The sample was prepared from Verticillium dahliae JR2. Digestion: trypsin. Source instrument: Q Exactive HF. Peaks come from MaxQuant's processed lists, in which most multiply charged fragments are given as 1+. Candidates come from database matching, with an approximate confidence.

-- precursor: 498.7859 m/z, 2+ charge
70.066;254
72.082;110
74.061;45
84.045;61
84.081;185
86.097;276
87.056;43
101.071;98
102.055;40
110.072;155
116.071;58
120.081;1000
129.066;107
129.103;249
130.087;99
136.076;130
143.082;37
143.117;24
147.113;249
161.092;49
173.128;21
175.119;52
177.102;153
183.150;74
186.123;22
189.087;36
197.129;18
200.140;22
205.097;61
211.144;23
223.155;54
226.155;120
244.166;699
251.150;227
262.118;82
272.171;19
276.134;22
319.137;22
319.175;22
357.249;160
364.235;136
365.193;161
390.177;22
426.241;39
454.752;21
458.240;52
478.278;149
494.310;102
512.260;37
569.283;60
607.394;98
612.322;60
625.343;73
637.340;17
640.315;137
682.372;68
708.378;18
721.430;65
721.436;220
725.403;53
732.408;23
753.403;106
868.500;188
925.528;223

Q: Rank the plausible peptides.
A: AGFNLHLPK, 0.99

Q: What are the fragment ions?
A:
- 70.066: imm. P
- 84.081: imm. K-NH3
- 86.097: imm. L/I
- 87.056: imm. N
- 101.071: a2
- 110.072: imm. H
- 120.081: imm. F
- 129.066: b2
- 129.103: y1-H2O
- 130.087: y1-NH3
- 147.113: y1
- 177.102: internal GF-CO
- 183.150: internal LP-CO
- 205.097: internal GF
- 211.144: internal LP
- 223.155: internal LH-CO
- 226.155: y2-H2O
- 244.166: y2
- 251.150: internal LH
- 262.118: internal FN
- 276.134: b3
- 357.249: y3
- 364.235: internal LHL
- 365.193: internal NLH
- 390.177: b4
- 426.241: y7-NH3++
- 454.752: y8-NH3++
- 478.278: internal NLHL
- 494.310: y4
- 512.260: internal FNLH
- 607.394: y5
- 612.322: a6
- 640.315: b6
- 721.436: y6
- 753.403: b7
- 868.500: y7
- 925.528: y8

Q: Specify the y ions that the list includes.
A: y1, y2, y3, y4, y5, y6, y7 and y8.